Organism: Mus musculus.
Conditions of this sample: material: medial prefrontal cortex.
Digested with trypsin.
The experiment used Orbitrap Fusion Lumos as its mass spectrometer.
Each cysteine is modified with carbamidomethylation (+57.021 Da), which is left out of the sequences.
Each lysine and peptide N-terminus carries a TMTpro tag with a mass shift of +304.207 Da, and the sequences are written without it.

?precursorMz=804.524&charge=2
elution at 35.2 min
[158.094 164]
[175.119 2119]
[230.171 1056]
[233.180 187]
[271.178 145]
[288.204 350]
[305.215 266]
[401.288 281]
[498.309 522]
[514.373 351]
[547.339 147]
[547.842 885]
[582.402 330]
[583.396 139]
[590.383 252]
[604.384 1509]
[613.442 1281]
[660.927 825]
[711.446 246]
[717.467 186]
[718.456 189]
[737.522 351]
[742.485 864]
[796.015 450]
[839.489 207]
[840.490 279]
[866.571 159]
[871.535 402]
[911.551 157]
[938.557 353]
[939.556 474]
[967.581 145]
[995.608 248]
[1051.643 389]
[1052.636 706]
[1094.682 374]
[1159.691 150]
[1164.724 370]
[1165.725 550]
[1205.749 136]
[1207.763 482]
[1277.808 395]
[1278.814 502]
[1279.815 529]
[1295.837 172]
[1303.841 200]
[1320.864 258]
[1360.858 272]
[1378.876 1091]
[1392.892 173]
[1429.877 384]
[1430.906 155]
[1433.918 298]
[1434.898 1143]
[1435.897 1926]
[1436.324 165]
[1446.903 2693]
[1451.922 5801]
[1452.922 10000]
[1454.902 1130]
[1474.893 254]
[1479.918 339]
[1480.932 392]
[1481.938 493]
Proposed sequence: KEEVLILR
Estimated probability: 0.99
Other candidates: none found
Calculated monoisotopic mass: 1607.0267 Da | Matched intensity: 25% | Cleavages seen: 7 of 7 | Observed mass: 1607.033 Da
Assignments: 175.12 y1; 604.38 b5++; 613.44 y5; 547.84 b4++; 742.49 y6; 660.93 b6++; 1207.76 b5; 796.02 parent-NH3++; 871.54 y7; 1094.68 b4; 514.37 y4; 737.52 b1; 288.20 y2; 1433.92 b7; 401.29 y3; 305.22 whole tag; 995.61 b3; 717.47 b7++; 158.09 y1-NH3; 866.57 b2; 271.18 y2-NH3